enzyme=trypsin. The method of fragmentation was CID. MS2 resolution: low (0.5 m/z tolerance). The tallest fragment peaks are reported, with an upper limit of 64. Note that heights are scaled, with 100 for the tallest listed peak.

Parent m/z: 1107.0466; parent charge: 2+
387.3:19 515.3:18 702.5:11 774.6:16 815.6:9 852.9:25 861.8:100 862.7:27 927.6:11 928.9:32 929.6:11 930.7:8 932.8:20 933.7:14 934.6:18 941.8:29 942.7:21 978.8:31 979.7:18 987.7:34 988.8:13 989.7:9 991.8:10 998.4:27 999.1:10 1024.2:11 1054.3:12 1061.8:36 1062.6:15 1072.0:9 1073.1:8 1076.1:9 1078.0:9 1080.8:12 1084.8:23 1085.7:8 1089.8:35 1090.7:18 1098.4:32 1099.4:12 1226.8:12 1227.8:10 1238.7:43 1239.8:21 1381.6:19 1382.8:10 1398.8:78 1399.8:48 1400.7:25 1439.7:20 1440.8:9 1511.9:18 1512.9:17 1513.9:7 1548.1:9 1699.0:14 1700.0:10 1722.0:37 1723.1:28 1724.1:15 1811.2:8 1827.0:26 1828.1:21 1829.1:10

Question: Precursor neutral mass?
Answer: Mass (neutral) 2212.079 Da, computed as (m/z − 1.00728) × 2.

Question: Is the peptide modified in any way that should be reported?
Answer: Yes: carbamidomethylation on C4, carbamidomethylation on C8 and carbamidomethylation on C14.

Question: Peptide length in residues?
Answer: The peptide is 19 residues long.

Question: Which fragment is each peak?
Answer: 387.3 -> y(3) | 515.3 -> y(4) | 774.6 -> y(6) | 987.7 -> y(9) | 1238.7 -> y(11) | 1398.8 -> y(12) | 1511.9 -> y(13) | 1722.0 -> y(15) | 861.8 -> y(15)++ | 941.8 -> y(16)++ | 998.4 -> y(17)++ | 702.5 -> b(6) | 815.6 -> b(7) | 1226.8 -> b(10) | 1439.7 -> b(13) | 1699.0 -> b(15) | 1827.0 -> b(16) | 1098.4 -> prec-H2O++ | 988.8 -> y(9) M+1 | 1227.8 -> b(10) M+1 | 1239.8 -> y(11) M+1 | 1399.8 -> y(12) M+1 | 1440.8 -> b(13) M+1 | 1512.9 -> y(13) M+1 | 1700.0 -> b(15) M+1 | 1723.1 -> y(15) M+1 | 1828.1 -> b(16) M+1

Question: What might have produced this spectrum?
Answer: AFLC[+57.0215]PLIC[+57.0215]HNGGVC[+57.0215]VKPDR
Chance of being right: 99%

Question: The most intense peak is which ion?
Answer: The signal at m/z 861.8 corresponds to y(15)++, namely the last 15 residues (PLICHNGGVCVKPDR), charge 2+.

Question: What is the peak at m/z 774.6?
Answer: The ion at m/z 774.6 is y(6), corresponding to the last 6 residues (CVKPDR), charge 1+.